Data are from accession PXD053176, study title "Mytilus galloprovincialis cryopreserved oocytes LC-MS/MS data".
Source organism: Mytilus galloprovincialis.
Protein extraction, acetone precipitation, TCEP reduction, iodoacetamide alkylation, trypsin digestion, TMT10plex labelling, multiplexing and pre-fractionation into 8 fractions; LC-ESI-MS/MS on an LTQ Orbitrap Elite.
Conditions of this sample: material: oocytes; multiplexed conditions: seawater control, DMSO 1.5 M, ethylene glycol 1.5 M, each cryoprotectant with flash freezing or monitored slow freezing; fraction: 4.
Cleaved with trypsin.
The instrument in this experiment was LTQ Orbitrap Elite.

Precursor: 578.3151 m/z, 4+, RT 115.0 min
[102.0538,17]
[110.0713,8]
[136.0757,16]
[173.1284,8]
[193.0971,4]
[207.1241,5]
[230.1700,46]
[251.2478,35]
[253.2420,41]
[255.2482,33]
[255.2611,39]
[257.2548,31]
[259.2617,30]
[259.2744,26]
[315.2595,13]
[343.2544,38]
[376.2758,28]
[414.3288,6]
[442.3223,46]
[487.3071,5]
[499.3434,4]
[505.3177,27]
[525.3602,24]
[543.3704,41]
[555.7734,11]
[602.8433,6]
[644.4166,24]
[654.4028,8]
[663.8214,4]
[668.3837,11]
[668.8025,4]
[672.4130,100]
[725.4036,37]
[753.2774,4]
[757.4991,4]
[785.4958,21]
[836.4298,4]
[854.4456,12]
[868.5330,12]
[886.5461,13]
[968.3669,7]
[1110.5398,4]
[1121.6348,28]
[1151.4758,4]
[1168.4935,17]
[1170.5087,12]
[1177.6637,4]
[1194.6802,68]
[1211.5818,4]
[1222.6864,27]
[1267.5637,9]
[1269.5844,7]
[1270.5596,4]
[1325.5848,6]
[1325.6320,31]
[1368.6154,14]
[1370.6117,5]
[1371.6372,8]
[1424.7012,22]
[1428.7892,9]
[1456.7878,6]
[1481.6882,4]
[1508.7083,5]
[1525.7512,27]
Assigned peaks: no assignments
Peptide call: unidentified
Precursor neutral mass: 2309.231 Da